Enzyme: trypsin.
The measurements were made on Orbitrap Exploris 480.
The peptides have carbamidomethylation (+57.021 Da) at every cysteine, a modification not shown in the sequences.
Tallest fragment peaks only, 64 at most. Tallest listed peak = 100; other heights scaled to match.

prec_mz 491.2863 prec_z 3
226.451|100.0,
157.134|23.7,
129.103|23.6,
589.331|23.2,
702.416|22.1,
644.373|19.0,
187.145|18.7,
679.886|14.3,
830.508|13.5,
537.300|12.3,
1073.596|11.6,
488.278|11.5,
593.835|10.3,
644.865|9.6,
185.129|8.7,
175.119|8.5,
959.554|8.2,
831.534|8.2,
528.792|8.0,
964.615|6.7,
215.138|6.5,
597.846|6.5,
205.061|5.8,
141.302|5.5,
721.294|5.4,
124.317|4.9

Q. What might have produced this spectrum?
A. {"LATLNEKLTALER": "almost certain"}

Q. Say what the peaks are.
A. [(157.134, "a2"), (589.331, "y5"), (702.416, "y6"), (644.373, "y11^2"), (187.145, "int TL-CO"), (679.886, "y12^2"), (830.508, "y7"), (537.300, "y9^2"), (1073.596, "y9"), (488.278, "y4"), (185.129, "b2"), (175.119, "y1"), (959.554, "y8"), (528.792, "y9-NH3^2"), (215.138, "int TL")]

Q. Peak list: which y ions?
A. y1, y4, y5, y6, y7, y8, y9, y11 and y12.